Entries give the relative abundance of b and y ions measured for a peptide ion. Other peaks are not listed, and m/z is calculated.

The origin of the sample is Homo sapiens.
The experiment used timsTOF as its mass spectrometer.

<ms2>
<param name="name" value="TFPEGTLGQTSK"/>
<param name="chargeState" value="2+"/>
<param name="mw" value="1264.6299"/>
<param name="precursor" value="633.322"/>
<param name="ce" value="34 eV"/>
<masses>520.273 633.357 734.404 791.426 920.468 1017.521</masses>
<heights>0.41 0.72 1.00 0.49 0.45 0.45</heights>
<annotation>"y5" "y6" "y7" "y8" "y9" "y10"</annotation>
</ms2>

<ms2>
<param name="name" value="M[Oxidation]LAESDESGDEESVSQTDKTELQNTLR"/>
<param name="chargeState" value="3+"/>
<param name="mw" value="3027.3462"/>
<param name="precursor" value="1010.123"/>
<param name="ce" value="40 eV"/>
<masses>261.127 461.206 551.814 792.308 816.931 974.527 1051.388 1075.514 1119.030 1284.581 1349.102 1384.621</masses>
<heights>1.00 0.75 0.79 0.47 0.72 0.41 0.46 0.86 0.31 0.82 0.10 0.74</heights>
<annotation>"b2" "b4" "y9^2" "b7" "y14^2" "y8" "b10" "y19^2" "y20^2" "y23^2" "y24^2" "y25^2"</annotation>
</ms2>

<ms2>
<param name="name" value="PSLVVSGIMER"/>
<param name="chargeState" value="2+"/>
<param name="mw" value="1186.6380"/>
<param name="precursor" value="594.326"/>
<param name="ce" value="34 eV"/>
<masses>397.245 496.313 605.308 692.340 753.451 791.408 890.476 1003.560 1090.593</masses>
<heights>0.20 0.55 0.52 0.53 0.38 0.69 1.00 0.45 0.57</heights>
<annotation>"b4" "b5" "y5" "y6" "b8" "y7" "y8" "y9" "y10"</annotation>
</ms2>

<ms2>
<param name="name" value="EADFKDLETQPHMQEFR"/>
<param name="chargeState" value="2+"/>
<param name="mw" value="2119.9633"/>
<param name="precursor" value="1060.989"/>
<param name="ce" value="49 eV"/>
<masses>316.114 322.187 451.230 579.289 706.304 819.388 944.441 948.431 1049.479 1177.537 1302.590 1658.796</masses>
<heights>1.00 0.83 0.94 0.70 0.27 0.75 0.71 0.60 0.29 0.50 0.91 0.51</heights>
<annotation>"b3" "y2" "y3" "y4" "b6" "b7" "y7" "b8" "b9" "b10" "y10" "y13"</annotation>
</ms2>

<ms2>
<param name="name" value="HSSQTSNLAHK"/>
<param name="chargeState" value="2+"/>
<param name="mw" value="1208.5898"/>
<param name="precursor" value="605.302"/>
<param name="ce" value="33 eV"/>
<masses>225.098 355.209 440.189 541.237 742.311 770.416 898.474 926.433 985.506 1072.538</masses>
<heights>1.00 0.36 0.48 0.70 0.37 0.65 0.21 0.79 0.10 0.41</heights>
<annotation>"b2" "y3" "b4" "b5" "b7" "y7" "y8" "b9" "y9" "y10"</annotation>
</ms2>

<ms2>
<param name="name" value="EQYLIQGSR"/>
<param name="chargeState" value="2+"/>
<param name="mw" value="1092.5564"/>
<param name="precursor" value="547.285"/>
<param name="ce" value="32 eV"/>
<masses>258.108 319.172 447.231 560.315 647.340 673.399 775.398 832.420 836.462</masses>
<heights>0.97 0.74 0.98 1.00 0.23 0.98 0.64 0.79 0.85</heights>
<annotation>"b2" "y3" "y4" "y5" "b5" "y6" "b6" "b7" "y7"</annotation>
</ms2>